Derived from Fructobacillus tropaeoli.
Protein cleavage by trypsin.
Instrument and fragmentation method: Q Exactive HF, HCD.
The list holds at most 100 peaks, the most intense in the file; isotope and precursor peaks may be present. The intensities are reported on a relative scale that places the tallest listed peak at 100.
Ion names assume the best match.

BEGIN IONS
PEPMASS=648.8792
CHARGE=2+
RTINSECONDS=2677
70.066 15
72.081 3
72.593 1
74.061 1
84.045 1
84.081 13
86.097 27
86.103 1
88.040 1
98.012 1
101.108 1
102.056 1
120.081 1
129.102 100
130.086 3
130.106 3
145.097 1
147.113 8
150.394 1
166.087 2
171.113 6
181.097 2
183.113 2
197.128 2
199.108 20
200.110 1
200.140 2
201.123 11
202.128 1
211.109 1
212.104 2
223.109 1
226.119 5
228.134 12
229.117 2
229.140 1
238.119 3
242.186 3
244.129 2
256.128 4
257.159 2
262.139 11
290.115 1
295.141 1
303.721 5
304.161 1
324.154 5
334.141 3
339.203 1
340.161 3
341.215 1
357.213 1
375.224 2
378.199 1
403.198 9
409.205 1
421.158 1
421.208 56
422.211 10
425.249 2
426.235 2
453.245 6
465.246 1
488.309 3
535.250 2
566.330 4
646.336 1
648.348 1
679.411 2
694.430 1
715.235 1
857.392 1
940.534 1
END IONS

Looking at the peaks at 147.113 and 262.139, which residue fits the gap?
With a residue mass of 115.027, aspartate (D) matches the gap of 115.026.

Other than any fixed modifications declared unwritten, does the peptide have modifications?
None to report.

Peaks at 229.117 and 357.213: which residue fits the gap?
Measured gap 128.096 versus residue mass 128.095: a match to lysine (K).

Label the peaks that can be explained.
{"147.113": "y1 +K", "262.139": "y2 +D", "375.224": "y3 +I", "488.309": "y4 +L", "940.534": "y8", "229.117": "b2 +DL", "357.213": "b3 +K", "129.102": "y1-H2O", "130.086": "y1-NH3", "244.129": "y2-H2O", "211.109": "b2-H2O", "339.203": "b3-H2O", "88.040": "a1", "201.123": "a2", "340.161": "internal-PQN", "453.245": "internal-PQNI", "566.330": "internal-PQNIL", "679.411": "internal-PQNILI", "70.066": "imm P", "84.045": "imm Q-NH3", "84.081": "imm K-NH3", "86.097": "imm L/I", "101.108": "imm K", "130.106": "y1-H2O M+1", "202.128": "a2 M+1"}

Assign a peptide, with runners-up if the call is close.
DLKPQNILIDK
Confidence: high

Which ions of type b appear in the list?
b2 and b3.

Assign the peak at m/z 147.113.
m/z 147.113 is assigned as y1, that is, the last residue (K), charge 1+.